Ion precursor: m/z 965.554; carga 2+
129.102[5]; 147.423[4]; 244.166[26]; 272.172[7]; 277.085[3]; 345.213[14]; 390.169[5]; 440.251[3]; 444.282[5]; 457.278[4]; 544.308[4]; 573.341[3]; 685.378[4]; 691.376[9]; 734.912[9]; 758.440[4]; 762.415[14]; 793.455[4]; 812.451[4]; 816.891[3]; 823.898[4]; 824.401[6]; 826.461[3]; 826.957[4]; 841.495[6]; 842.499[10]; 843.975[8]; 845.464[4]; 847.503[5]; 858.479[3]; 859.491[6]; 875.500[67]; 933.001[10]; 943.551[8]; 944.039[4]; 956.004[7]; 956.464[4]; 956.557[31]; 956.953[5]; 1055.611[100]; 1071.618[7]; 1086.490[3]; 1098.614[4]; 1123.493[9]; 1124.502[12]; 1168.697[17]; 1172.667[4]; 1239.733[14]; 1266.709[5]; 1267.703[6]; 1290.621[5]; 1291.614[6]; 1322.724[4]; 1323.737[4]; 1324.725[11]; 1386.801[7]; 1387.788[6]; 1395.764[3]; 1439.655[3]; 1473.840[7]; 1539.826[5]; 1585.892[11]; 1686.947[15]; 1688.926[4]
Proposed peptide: KLSQSFALPVTGGTVVTPK 99%
PTMs: none | Molecular formula: C88H148N22O26 | Calculated monoisotopic mass: 1929.0935 Da | Explained intensity: 68% | Residues whose order the peaks leave open: K1-L2, S3-Q4, P9-V10, G12-V15, P18-K19
Fragment annotation:
129.102  y(1)-H2O
244.166  y(2)
345.213  y(3)
440.251  b(4)-NH3
444.282  y(4)
457.278  b(4)
544.308  b(5)
685.378  b(14)-H2O++
691.376  b(6)
734.912  b(15)-H2O++
758.440  y(8)
762.415  b(7)
793.455  b(16)++
843.975  b(17)++
847.503  a(8)
858.479  b(8)-NH3
859.491  y(9)
875.500  b(8)
956.557  parent-H2O++
1055.611  y(11)
1071.618  b(10)
1168.697  y(12)
1172.667  b(11)
1239.733  y(13)
1386.801  y(14)
1473.840  y(15)
1585.892  b(16)
1686.947  b(17)
1688.926  y(17)

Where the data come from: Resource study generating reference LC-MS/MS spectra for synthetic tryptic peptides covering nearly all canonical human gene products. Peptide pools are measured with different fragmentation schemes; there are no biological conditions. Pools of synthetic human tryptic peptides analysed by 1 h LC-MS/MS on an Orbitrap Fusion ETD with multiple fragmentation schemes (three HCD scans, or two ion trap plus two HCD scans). Sample conditions: run type: standard. These are HCD spectra. No biological sample was used; the peptides were synthesised.